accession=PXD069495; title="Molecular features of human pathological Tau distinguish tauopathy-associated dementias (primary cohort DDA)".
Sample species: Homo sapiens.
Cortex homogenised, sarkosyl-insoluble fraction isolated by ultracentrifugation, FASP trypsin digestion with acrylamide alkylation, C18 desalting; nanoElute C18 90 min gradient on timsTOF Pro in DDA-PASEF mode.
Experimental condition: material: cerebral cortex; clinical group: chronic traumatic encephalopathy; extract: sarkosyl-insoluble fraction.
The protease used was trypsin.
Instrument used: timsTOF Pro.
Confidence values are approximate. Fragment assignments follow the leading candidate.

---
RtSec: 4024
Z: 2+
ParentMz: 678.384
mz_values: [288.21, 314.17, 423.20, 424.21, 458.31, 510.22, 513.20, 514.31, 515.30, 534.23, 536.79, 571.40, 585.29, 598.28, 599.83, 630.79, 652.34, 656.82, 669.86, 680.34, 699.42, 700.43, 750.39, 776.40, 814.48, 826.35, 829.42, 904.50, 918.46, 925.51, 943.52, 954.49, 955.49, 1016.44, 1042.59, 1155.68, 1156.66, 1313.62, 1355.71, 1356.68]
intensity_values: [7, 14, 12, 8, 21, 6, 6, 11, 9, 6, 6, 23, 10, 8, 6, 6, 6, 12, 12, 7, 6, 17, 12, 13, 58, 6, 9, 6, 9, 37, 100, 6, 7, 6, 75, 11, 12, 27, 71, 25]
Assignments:
- y2, 288.21
- b3, 314.17
- y4, 458.31
- y5, 571.40
- y6, 700.43
- y7, 814.48
- y8-18, 925.51
- y8, 943.52
- y9, 1042.59
- y10, 1155.68
Peptide call: EALVENEIAVLR
Chance of being right: 99%
Next best: -
Chemical formula: C59H102N16O20
Monoisotopic mass: 1354.7456 Da
Explained intensity: 51%
Bonds covered: 8 of 11
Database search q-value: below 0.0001
From protein: Calcium/calmodulin-dependent protein kinase type 1B (PNCK, Q6P2M8)
Residues: 55-66
Order not shown by the fragments: E1-A2, A9-V10, L11-R12